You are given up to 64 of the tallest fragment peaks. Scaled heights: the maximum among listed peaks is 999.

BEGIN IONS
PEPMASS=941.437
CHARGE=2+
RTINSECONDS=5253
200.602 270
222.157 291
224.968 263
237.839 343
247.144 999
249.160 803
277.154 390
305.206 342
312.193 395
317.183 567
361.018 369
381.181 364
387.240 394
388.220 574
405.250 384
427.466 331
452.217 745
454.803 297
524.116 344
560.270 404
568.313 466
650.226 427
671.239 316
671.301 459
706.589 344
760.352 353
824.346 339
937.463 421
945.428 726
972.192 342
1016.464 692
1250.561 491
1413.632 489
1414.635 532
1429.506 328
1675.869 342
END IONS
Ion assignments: {"y3": 381.181, "y4": 452.217, "y8": 824.346, "b3": 405.250, "b4": 568.313, "y3-64": 317.183, "y6-64": 560.270, "y8-64": 760.352, "y11-64": 945.428, "y12-64": 1016.464, "y14-64": 1250.561, "b3-18": 387.240, "b3-17": 388.220, "b14-17": 1413.632, "b14-17+i": 1414.635}
Candidates, best first: {"KYIYSFAGGAAEGDASM[Oxidation]K": "90%"}
Calculated monoisotopic mass: 1880.8615 Da | Share of listed intensity explained: 47% | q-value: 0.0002 | Protein's organism: Chlorobaculum tepidum | Observed mass: 1880.859 Da | Order not shown by the fragments: K1-I3, S5-A10, A11-D14, S16-K18

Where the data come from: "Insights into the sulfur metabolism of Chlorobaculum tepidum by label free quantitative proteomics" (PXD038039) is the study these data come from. Sampled organism(s): Chlorobaculum tepidum TLS. Sample conditions: material: whole cell lysate; time: 40 hours post incubation. Digestion protease: trypsin. Method used for fragmentation: HCD.